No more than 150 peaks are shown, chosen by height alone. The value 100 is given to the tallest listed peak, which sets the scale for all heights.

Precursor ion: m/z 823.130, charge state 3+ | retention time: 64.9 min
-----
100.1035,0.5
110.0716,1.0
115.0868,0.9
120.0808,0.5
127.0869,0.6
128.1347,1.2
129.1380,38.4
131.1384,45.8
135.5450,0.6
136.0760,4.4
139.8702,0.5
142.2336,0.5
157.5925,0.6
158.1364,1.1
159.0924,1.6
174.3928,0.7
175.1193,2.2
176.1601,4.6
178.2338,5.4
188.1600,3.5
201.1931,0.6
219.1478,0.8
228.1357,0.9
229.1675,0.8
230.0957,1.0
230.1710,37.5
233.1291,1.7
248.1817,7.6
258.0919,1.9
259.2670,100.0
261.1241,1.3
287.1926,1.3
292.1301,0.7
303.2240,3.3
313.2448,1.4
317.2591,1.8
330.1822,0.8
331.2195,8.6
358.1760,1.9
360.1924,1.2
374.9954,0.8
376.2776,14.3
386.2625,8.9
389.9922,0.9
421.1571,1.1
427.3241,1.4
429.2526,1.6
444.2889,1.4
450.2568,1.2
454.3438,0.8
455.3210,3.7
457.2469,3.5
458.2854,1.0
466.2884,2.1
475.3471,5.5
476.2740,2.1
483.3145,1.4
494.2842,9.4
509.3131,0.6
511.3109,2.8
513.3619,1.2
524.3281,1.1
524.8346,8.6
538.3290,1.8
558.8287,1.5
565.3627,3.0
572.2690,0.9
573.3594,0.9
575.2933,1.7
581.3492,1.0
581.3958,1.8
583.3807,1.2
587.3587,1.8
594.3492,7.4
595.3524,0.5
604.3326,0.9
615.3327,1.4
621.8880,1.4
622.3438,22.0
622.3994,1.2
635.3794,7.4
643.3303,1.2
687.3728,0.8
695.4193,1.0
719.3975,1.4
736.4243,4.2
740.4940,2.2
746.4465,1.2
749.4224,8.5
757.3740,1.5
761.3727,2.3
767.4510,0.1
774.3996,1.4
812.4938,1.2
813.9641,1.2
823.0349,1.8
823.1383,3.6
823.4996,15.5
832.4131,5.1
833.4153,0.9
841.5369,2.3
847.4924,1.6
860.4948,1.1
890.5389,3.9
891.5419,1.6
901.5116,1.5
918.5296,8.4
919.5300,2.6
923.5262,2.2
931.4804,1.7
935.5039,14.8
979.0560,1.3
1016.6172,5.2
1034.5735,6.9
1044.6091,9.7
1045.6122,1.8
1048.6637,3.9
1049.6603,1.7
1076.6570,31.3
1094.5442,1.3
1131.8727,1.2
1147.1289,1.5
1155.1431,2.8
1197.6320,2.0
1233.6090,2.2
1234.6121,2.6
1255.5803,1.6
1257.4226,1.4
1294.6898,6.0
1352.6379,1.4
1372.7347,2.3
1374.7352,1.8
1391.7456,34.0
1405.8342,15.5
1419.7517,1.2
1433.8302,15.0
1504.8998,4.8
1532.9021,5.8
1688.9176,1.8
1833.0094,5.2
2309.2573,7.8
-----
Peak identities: 376.2776 y1+ +K(tmt) | 475.3471 y2+ +V | 635.3794 y3+ +C(cam) | 749.4224 y4+ +N | 935.5039 y5+ +W | 1034.5735 y6+ +V | 1197.6320 y7+ +Y | 1294.6898 y8+ +P | 1391.7456 y9+ +P | 923.5262 y11++ +PK(tmt) | 331.2195 b1+ +(tmt)-T | 494.2842 b2+ +Y | 622.3438 b3+ +Q | 719.3975 b4+ +P | 1076.6570 b5+ +K(tmt) | 587.3587 b6++ +P | 1433.8302 b8+ +PY | 1532.9021 b9+ +V | 1833.0094 b11+ +WN | 979.0560 y12-NH3++ | 476.2740 b2-H2O+ | 604.3326 b3-H2O+ | 303.2240 a1+ | 466.2884 a2+ | 594.3492 a3+ | 1048.6637 a5+ | 1405.8342 a8+ | 1504.8998 a9+ | 823.1383 precursor+++ | 233.1291 internal-PY-CO | 261.1241 internal-PY | 292.1301 internal-YQ | 358.1760 internal-PPY | 360.1924 internal-PYV | 427.3241 internal-PK(tmt)-CO | 455.3210 internal-PK(tmt) | 457.2469 internal-PPYV | 583.3807 internal-QPK(tmt) | 643.3303 internal-PPYVW | 746.4465 internal-YQPK(tmt) | 757.3740 internal-PPYVWN | 812.4938 internal-PK(tmt)PPY | 136.0760 imm Y | 159.0924 imm W | 230.1710 tag ion | 128.1347 reporter ion | 129.1380 reporter ion | 131.1384 reporter ion | 595.3524 a3+ isotope | 1049.6603 a5+ isotope
Top candidate: (tmt)-TYQPK(tmt)PPYVWNC(cam)VK(tmt)
ID confidence: 99%
Modifications: a TMT 6/10/11-plex tag on the N-terminus, a TMT 6/10/11-plex tag on K5, carbamidomethylation on C12 and a TMT 6/10/11-plex tag on K14
Monoisotopic mass: 2466.3702 Da
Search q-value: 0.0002
From protein: Stage V sporulation protein AC (spoVAC, P40868)
Protein positions: 14-27
Measured neutral mass: 2466.368 Da
Order not shown by the fragments: none

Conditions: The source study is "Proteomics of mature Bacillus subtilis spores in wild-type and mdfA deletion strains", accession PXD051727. Sample origin: Bacillus subtilis PY79. Recorded for this sample: strain: PY79; material: mature spores; extract: high pH reversed-phase peptide fraction; fraction: 7. Enzyme used for proteolysis: trypsin. The measurements were made on Orbitrap Fusion.